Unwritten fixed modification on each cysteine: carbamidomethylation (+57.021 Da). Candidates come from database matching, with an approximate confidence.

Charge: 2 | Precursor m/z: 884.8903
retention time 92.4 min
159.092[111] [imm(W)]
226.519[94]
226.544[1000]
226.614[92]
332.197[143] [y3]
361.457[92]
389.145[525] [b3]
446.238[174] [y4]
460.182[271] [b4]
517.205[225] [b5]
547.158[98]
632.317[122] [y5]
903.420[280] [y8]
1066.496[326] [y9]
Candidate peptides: {"[Gln->pyro-Glu]-QYNAGWYGDVWNQGK": 0.99}
Theoretical neutral mass: 1767.7641 Da
Mass error: +1.1 ppm
Bonds covered: 8 of 14
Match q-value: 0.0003
From protein: Carbohydrate ABC transporter substrate-binding protein, CUT1 family (Ferpe_0815, H9UBN8)
Species: Fervidobacterium pennivorans
Measured neutral mass: 1767.766 Da
Order not shown by the fragments: Q1-N3, G8-V10, Q13-K15

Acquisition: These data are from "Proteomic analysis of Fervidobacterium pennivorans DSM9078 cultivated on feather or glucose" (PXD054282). organism=Fervidobacterium pennivorans DSM 9078. Experimental condition: strain: DSM 9078; genome: CP003260. Digest: trypsin. Spectra were acquired on Orbitrap Exploris 480.